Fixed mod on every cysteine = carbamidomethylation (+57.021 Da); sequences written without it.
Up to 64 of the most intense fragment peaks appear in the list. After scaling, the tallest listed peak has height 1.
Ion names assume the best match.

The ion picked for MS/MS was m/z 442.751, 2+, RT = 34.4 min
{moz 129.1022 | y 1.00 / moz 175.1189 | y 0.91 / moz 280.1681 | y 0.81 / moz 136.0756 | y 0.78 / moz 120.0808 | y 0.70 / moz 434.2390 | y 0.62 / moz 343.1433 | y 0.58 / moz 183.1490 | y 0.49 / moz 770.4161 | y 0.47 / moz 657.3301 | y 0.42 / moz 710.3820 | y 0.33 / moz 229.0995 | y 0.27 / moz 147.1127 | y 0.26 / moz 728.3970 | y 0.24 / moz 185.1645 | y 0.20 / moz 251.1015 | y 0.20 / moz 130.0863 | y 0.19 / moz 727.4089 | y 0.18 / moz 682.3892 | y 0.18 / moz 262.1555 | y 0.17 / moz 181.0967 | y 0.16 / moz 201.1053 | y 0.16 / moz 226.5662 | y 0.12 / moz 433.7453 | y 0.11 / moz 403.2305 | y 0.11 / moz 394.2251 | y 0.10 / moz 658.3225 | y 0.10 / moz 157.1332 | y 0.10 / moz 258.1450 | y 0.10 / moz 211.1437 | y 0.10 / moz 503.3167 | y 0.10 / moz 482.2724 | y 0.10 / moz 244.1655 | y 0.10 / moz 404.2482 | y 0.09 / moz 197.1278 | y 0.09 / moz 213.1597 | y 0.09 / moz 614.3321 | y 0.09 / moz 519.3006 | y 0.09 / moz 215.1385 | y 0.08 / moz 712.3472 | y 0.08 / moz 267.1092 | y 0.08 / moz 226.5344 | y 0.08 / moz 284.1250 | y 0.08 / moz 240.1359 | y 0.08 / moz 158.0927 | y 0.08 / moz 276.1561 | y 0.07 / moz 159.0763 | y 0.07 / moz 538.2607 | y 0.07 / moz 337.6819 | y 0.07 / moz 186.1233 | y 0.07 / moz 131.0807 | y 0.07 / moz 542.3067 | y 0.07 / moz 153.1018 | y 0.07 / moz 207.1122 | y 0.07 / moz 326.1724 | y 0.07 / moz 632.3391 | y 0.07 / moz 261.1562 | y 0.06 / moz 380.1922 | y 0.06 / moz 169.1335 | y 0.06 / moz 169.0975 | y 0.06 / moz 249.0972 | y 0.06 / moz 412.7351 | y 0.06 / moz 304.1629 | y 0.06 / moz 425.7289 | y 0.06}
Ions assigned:
y1 +R	175.1189
y2 +E	304.1629
y3 +V	403.2305
y4(2+) +R	280.1681
y5(2+) +D	337.6819
y6(2+) +L	394.2251
b2 +PL	211.1437
b3 +D	326.1724
b4 +R	482.2724
b6 +VE	710.3820
y1-NH3	158.0927
y4-NH3	542.3067
y5-NH3	657.3301
y6-NH3	770.4161
a2	183.1490
a6	682.3892
prec-H2O(2+)	433.7453
prec-NH3(2+)	434.2390
Match: PLDRVER
Assignment confidence: 99%
Molecular formula: C37H65N13O12
Monoisotopic mass: 883.4876 Da
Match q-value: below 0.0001
Residues the ladder does not order: none

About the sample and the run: The sample under study is from Fervidobacterium pennivorans DSM 9078. Experimental condition: strain: DSM 9078; genome: CP003260. Proteolysis was carried out with trypsin. MS instrument: Orbitrap Exploris 480.